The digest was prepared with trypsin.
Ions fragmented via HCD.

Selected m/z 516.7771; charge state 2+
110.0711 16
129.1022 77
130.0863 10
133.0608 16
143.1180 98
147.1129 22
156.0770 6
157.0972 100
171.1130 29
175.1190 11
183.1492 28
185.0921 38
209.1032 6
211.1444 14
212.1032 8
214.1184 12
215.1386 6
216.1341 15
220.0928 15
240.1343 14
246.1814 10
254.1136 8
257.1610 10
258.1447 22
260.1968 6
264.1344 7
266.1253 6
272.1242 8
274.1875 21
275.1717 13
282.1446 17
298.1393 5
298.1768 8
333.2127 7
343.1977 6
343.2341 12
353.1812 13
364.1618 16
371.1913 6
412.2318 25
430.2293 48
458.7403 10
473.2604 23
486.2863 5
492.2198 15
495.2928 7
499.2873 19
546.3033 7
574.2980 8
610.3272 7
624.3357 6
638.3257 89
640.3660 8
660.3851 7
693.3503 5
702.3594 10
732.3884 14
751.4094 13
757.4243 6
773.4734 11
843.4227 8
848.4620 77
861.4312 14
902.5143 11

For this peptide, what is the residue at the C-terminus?
It is lysine (K).

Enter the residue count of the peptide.
9 residues in total.

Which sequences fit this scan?
SPPLPEHQK
Probability correct: 0.99

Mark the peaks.
157.10	a(2)
638.33	y(5)
129.10	y(1)-H2O
848.46	y(7)
185.09	b(2)
412.23	y(3)
473.26	y(8)++
147.11	y(1)
258.14	y(2)-NH3
282.14	b(3)
110.07	immonium H
364.16	int(PEH)
492.22	int(PEHQ)
751.41	y(6)
275.17	y(2)
130.09	y(1)-NH3
702.36	int(PLPEHQ)
257.16	y(2)-H2O
574.30	int(PLPEH)
264.13	b(3)-H2O